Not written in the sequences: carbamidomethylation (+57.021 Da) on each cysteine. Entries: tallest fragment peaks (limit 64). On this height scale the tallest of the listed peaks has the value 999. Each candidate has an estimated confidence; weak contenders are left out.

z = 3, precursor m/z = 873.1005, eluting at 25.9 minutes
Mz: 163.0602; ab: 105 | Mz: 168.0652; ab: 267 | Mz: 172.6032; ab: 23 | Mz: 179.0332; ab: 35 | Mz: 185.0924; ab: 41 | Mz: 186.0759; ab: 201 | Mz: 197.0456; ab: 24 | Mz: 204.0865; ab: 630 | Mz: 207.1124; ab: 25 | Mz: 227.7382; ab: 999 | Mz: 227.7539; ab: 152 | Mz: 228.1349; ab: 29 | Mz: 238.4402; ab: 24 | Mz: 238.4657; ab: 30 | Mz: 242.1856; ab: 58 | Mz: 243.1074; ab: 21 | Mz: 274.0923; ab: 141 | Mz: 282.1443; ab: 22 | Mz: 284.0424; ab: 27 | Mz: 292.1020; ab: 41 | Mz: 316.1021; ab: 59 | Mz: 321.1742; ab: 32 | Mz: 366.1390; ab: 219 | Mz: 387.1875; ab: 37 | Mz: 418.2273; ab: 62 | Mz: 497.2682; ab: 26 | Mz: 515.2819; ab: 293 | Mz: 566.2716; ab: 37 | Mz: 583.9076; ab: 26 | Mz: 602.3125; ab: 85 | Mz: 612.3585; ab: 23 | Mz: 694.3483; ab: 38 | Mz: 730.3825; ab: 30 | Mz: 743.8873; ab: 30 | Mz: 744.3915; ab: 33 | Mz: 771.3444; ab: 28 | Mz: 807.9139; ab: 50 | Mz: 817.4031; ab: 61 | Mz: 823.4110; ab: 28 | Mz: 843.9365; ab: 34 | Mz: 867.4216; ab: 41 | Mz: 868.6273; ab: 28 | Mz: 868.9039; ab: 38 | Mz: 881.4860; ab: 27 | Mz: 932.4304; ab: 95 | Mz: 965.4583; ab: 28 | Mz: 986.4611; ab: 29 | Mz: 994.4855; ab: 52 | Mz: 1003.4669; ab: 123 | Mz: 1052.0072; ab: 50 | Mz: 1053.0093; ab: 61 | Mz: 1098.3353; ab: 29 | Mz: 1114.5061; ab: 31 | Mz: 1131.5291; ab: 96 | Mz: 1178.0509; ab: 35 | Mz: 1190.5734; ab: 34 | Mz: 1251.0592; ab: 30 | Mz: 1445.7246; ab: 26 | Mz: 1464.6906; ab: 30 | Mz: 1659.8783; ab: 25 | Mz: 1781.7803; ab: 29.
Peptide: LKNPSNQVSGQSFVQADSQSPPSSK [0.99]
Mods: none
Elemental formula: C110H177N33O41
Calculated mass: 2616.2780 Da
Mass error: +0.6 ppm
Backbone bonds with an ion: 13 of 24
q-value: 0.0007
Precursor neutral mass: 2616.280 Da
Peak identities:
| m/z | ion |
|---|---|
| 242.1856 | b2 |
| 282.1443 | int. SPP |
| 321.1742 | y3 |
| 418.2273 | y4 |
| 497.2682 | y5-H2O |
| 515.2819 | y5 |
| 566.2716 | y11(2+) |
| 602.3125 | y6 |
| 694.3483 | b13(2+) |
| 730.3825 | y7 |
| 743.8873 | b14(2+) |
| 744.3915 | b14(2+) iso1 |
| 807.9139 | b15(2+) |
| 817.4031 | y8 |
| 867.4216 | prec-NH3(3+) |
| 868.9039 | y17(2+) |
| 881.4860 | b8 |
| 932.4304 | y9 |
| 1003.4669 | y10 |
| 1052.0072 | b20(2+) |
| 1114.5061 | y11-NH3 |
| 1131.5291 | y11 |
| 1464.6906 | y14 |

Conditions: The proteins were cleaved with trypsin. The fragments were produced by HCD.